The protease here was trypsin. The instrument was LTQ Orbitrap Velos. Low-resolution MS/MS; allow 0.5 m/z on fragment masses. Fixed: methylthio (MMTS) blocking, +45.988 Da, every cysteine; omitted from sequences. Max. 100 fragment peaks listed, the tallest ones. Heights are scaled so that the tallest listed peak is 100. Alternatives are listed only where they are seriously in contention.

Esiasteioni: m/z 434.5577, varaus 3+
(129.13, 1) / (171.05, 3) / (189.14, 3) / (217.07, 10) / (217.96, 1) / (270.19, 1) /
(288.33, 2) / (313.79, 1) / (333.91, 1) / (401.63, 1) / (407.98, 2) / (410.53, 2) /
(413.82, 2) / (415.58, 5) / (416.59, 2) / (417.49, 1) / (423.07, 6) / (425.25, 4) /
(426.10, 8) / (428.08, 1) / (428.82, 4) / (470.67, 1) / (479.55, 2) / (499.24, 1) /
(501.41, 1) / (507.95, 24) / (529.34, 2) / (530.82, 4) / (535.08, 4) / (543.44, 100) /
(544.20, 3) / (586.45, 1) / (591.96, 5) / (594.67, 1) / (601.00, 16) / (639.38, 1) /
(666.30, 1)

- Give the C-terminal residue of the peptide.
  Arginine [R].

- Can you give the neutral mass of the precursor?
  1300.651 Da. Working: subtract the proton mass 1.00728 from the m/z, then multiply by 3.

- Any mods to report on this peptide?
  No reportable modification.

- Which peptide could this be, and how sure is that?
  TDAGQYHLQLR (confidence 99%)

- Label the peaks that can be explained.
  y9²⁺ (543.44), b9²⁺ or y8²⁺ (507.95), y10²⁺ (601.00), b2 (217.07), y10-H2O²⁺ (591.96), y6²⁺ (415.58), parent-H2O³⁺ (428.82), a2 (189.14), y7²⁺ (479.55), y4 (529.34)